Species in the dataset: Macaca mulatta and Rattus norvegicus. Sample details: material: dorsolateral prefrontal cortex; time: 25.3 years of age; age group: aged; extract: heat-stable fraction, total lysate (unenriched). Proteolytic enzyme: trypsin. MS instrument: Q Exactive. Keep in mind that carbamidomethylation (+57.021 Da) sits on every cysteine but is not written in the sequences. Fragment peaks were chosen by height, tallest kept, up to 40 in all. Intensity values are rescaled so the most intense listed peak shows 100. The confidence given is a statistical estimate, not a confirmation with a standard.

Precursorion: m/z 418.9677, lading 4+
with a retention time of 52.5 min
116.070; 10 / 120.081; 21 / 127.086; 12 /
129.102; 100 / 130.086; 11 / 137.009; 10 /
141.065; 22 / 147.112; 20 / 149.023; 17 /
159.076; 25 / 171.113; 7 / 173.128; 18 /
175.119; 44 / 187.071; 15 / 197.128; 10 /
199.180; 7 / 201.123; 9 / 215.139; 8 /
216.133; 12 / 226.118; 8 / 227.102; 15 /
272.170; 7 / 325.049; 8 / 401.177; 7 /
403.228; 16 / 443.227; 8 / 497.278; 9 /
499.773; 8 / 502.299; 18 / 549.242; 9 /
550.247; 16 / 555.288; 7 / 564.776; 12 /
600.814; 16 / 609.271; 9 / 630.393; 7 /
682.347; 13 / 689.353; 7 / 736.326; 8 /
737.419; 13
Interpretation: GEASKPTAADN(+0.98)KVIDR (favoured)
Neutral mass: 1671.842 Da
Ions assigned: 159.076 is a2 | 175.119 is y1 | 187.071 is b2 | 403.228 is y3 | 502.299 is y4 | 600.814 is y11 2+ | 630.393 is y5